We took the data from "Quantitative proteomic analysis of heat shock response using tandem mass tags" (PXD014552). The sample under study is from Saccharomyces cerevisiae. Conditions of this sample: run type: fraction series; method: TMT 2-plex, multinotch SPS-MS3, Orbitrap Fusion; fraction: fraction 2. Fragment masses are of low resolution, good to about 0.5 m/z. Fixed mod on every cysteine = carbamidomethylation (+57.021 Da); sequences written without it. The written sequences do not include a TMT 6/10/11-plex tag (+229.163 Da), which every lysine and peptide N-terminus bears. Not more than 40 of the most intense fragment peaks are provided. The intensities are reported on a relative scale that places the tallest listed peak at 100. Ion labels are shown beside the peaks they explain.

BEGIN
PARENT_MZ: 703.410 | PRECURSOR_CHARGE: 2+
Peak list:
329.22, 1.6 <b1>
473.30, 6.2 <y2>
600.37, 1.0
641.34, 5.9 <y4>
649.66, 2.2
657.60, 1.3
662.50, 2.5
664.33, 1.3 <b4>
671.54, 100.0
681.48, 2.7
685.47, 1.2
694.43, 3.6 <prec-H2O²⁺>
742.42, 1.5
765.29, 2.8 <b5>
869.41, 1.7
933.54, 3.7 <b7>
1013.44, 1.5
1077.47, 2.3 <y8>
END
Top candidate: VTSM[Oxidation]TPAPK, 99%
Modifications: oxidation on M4
Calculated monoisotopic mass: 1404.8052 Da
Backbone bonds with an ion: 4 of 8
Species: Saccharomyces cerevisiae